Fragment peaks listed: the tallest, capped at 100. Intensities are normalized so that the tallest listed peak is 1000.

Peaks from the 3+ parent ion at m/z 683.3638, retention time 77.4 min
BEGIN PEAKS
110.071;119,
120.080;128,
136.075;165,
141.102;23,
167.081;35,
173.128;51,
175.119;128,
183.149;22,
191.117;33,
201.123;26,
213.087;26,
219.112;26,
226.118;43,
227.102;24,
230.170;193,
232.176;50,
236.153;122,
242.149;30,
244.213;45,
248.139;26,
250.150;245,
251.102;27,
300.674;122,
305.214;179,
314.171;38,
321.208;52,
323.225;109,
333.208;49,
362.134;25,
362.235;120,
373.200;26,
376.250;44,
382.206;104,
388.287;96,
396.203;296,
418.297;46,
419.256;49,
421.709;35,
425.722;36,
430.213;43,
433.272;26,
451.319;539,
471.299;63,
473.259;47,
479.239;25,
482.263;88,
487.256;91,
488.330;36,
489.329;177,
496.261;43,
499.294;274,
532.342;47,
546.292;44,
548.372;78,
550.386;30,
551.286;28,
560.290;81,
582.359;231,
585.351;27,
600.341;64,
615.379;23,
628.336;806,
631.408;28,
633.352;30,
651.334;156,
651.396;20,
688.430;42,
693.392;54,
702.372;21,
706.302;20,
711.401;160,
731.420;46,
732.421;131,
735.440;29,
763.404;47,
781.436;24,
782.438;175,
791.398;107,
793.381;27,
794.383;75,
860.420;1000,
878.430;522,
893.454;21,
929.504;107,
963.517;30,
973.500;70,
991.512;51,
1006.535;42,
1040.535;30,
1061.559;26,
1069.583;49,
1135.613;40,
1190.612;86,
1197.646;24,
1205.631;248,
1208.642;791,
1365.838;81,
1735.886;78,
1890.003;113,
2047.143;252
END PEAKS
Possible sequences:
- (tmtpro)-GHEYSIQFAEMK(tmtpro) (near certain)
Modified residues: a TMTpro tag on the N-terminus and a TMTpro tag on K12; Theoretical neutral mass: 2047.0694 Da; Share of listed intensity explained: 56%; Bonds covered: 11 of 11; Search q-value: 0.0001; From protein: Tenascin (Tnc, Q80YX1); Residues: 2083-2094; Taxon: Mus musculus; Measured neutral mass: 2047.070 Da; Residues whose order the peaks leave open: none
Peak assignments: {"imm(H)": 110.071, "imm(F)": 120.080, "imm(Y)": 136.075, "int(SI-CO)": 173.128, "int(FA-CO)": 191.117, "int(SI)": 201.123, "int(FA)": 219.112, "int(IQ)": 242.149, "b2++": 250.150, "int(YS)": 251.102, "cleaved tag": 305.214, "b1": 362.235, "b4++": 396.203, "y1": 451.319, "a2": 471.299, "b6-H2O++": 487.256, "b6++": 496.261, "b2": 499.294, "b7-H2O++": 551.286, "b7++": 560.290, "y2": 582.359, "a3": 600.341, "b3": 628.336, "y3-H2O": 693.392, "y3": 711.401, "a4": 763.404, "y4": 782.438, "b4": 791.398, "b5-H2O": 860.420, "b5": 878.430, "y5": 929.504, "a6": 963.517, "b6-H2O": 973.500, "b6": 991.512, "y6-NH3": 1040.535}

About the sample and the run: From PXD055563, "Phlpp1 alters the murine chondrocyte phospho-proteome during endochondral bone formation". Origin (species): Mus musculus. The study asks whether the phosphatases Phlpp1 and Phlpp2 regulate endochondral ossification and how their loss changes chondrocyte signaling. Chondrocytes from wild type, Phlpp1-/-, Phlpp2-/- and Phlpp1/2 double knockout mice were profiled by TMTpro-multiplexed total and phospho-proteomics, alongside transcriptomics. Recorded for this sample: material: chondrocytes; extract: total protein (unenriched); fraction: 04. For digestion, trypsin was used. MS instrument: Orbitrap Fusion Lumos.